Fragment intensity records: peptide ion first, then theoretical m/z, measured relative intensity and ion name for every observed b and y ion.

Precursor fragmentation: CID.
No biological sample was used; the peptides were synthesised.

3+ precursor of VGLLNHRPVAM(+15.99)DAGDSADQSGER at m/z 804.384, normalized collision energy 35
270.1812[91] (b3); 383.2653[30] (b4); 395.7378[61] (b7^2); 448.2150[121] (y4)
493.7983[91] (b9^2); 497.3082[61] (b5); 529.3169[151] (b10^2); 576.2736[726] (y5)
602.8346[91] (b11^2); 634.3671[242] (b6); 660.3481[818] (b12^2); 677.7624[61] (y13^2)
691.3005[424] (y6); 695.8666[394] (b13^2); 713.2810[61] (y14^2); 724.3774[182] (b14^2)
762.3376[333] (y7); 781.8908[908] (b15^2); 790.4683[424] (b7); 811.3416[61] (y16^2)
825.4069[61] (b16^2); 849.3697[999] (y8); 860.9254[61] (b17^2); 887.5210[91] (b8)
889.3922[575] (y17^2); 918.4389[787] (b18^2); 957.9216[666] (y18^2); 964.3967[242] (y9)
986.5894[61] (b9); 1014.9431[878] (y19^2); 1021.4181[666] (y10); 1025.9841[61] (b20^2)
1054.4949[61] (b21^2); 1057.6265[61] (b10); 1071.4851[242] (y20^2); 1092.4552[605] (y11)
1119.0162[182] (b22^2); 1128.0271[91] (y21^2); 1156.5378[61] (y22^2); 1207.4822[151] (y12)
1354.5176[61] (y13); 1425.5547[61] (y14)

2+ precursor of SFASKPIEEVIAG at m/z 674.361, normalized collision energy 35
260.1605[30] (y3); 359.2289[10] (y4); 393.1768[30] (b4); 488.2715[20] (y5)
495.2505[40] (b9^2); 521.2719[200] (b5); 544.7848[599] (b10^2); 557.3112[30] (y11^2)
601.3268[989] (b11^2); 617.3141[30] (y6); 618.3246[40] (b6); 630.8453[30] (y12^2)
636.8453[999] (b12^2); 731.4086[30] (b7); 827.4509[50] (y8); 860.4512[30] (b8)
989.4938[70] (b9); 1042.5779[10] (y10); 1088.5623[270] (b10); 1113.6150[20] (y11)
1201.6464[40] (b11)

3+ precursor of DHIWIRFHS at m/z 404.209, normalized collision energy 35
253.0931[586] (b2); 330.1848[138] (y5^2); 366.1772[999] (b3); 390.1772[69] (y3)
411.2245[34] (b6^2); 423.2245[344] (y6^2); 479.7665[655] (y7^2); 484.7587[34] (b7^2)
546.2783[34] (y4); 552.2565[276] (b4); 553.2881[276] (b8^2); 659.3624[103] (y5)

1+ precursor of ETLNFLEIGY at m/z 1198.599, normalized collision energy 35
458.2245[80] (b4); 481.2293[10] (y4); 594.3134[30] (y5); 605.2930[70] (b5)
718.3770[180] (b6); 741.3818[50] (y6); 847.4196[440] (b7); 855.4247[40] (y7)
960.5037[999] (b8); 968.5088[40] (y8); 1017.5251[529] (b9)

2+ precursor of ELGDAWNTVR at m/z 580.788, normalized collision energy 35
175.1190[110] (y1); 243.1339[80] (b2); 274.1874[190] (y2); 300.1554[10] (b3)
373.7008[10] (y6^2); 375.2350[360] (y3); 415.1823[40] (b4); 431.2143[20] (y7^2)
459.7250[120] (y8^2); 486.2195[90] (b5); 489.2780[999] (y4); 516.2671[20] (y9^2)
672.2988[70] (b6); 675.3573[959] (y5); 746.3944[410] (y6); 786.3417[20] (b7)
861.4213[90] (y7); 887.3893[20] (b8); 918.4428[450] (y8); 986.4578[60] (b9)

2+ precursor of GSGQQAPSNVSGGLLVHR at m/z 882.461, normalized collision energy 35
312.1779[120] (y2); 330.1408[20] (b4); 411.2463[60] (y3); 458.1994[30] (b5)
524.3303[80] (y4); 529.2365[60] (b6); 618.3464[30] (y12^2); 637.4144[30] (y5)
653.8649[30] (y13^2); 694.4359[30] (y6); 713.3213[10] (b8); 717.8942[10] (y14^2)
751.4573[160] (y7); 781.9235[50] (y15^2); 810.4343[120] (y16^2); 827.3642[20] (b9)
838.4894[320] (y8); 926.4326[50] (b10); 937.5578[70] (y9); 1013.4647[40] (b11)
1051.6007[50] (y10); 1127.5076[10] (b13); 1138.6327[30] (y11); 1235.6855[999] (y12)
1240.5917[30] (b14); 1306.7227[170] (y13); 1353.6757[30] (b15); 1434.7811[40] (y14)
1452.7441[50] (b16); 1589.8031[90] (b17)

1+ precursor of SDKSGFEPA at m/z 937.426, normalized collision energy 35
331.1612[20] (b3); 418.1932[20] (b4); 475.2147[20] (b5); 607.2722[40] (y6)
622.2831[140] (b6); 735.3672[120] (y7); 751.3257[999] (b7); 848.3785[170] (b8)

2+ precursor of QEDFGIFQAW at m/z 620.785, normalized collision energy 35
205.0972[150] (y1); 276.1343[120] (y2); 373.1354[20] (b3); 404.1928[30] (y3)
520.2038[20] (b4); 551.2612[899] (y4); 577.2253[180] (b5); 664.3453[30] (y5)
690.3093[999] (b6); 721.3668[60] (y6); 837.3777[150] (b7); 965.4363[40] (b8)
1036.4734[170] (b9); 1112.5048[20] (y9)

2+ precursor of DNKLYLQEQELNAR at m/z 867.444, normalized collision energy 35
358.1721[40] (b3); 360.1990[70] (y3); 438.2347[50] (b7^2); 471.2562[190] (b4)
473.2831[110] (y4); 502.7560[10] (b8^2); 602.3256[100] (y5); 632.3200[20] (y10^2)
634.3195[180] (b5); 688.8621[40] (y11^2); 730.3842[170] (y6); 744.8701[20] (b12^2)
747.4036[140] (b6); 752.9095[280] (y12^2); 780.3887[10] (b13^2); 809.9310[999] (y13^2)
859.4268[629] (y7); 875.4622[20] (b7); 987.4854[410] (y8); 1004.5048[50] (b8)
1100.5695[430] (y9); 1132.5634[30] (b9); 1261.6060[50] (b10); 1263.6328[529] (y10)
1374.6899[40] (b11); 1376.7168[210] (y11); 1488.7329[20] (b12); 1559.7700[20] (b13)

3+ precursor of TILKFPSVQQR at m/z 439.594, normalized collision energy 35
215.1390[100] (b2); 216.1217[10] (y3^2); 431.2361[50] (y3); 495.2800[30] (y8^2)
551.8220[999] (y9^2); 608.3641[10] (y10^2)

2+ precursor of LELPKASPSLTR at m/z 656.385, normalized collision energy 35
243.1339[180] (b2); 356.2180[40] (b3); 430.2534[180] (y8^2); 476.2827[20] (y4)
478.7798[999] (y9^2); 535.3218[749] (y10^2); 573.3355[190] (y5); 581.3657[10] (b5)
599.8431[40] (y11^2); 660.3675[80] (y6); 731.4046[509] (y7); 739.4349[40] (b7)
859.4996[90] (y8); 956.5524[679] (y9); 1036.6038[20] (b10); 1069.6365[30] (y10)
1137.6514[20] (b11)

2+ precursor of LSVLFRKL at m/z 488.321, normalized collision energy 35
201.1234[100] (b2); 260.1969[30] (y2); 282.1868[290] (y4^2); 300.1918[100] (b3)
338.7289[110] (y5^2); 388.2631[609] (y6^2); 413.2758[60] (b4); 416.2980[100] (y3)
422.7738[120] (b7^2); 431.7791[999] (y7^2); 563.3664[589] (y4); 676.4504[559] (y5)
716.4454[60] (b6); 775.5189[210] (y6); 844.5403[30] (b7); 862.5509[80] (y7)

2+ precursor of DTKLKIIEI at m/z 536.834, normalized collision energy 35
217.0819[40] (b2); 229.6341[40] (b4^2); 261.1445[70] (y2); 308.2074[20] (y5^2)
345.1768[30] (b3); 350.2236[30] (b6^2); 374.2286[50] (y3); 428.7969[280] (y7^2)
458.2609[150] (b4); 471.2870[420] (b8^2); 479.3208[999] (y8^2); 487.3126[40] (y4)
586.3559[50] (b5); 615.4076[140] (y5); 699.4399[140] (b6); 728.4916[310] (y6)
812.5240[320] (b7); 856.5866[70] (y7); 941.5666[130] (b8)

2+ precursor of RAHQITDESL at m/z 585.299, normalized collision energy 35
365.2044[111] (b3); 411.7145[555] (b7^2); 463.2035[222] (y4); 471.7300[222] (y8^2)
476.2358[666] (b8^2); 493.2630[111] (b4); 519.7518[999] (b9^2); 564.2512[111] (y5)
606.3470[333] (b5); 707.3947[222] (b6); 822.4217[222] (b7); 951.4643[111] (b8)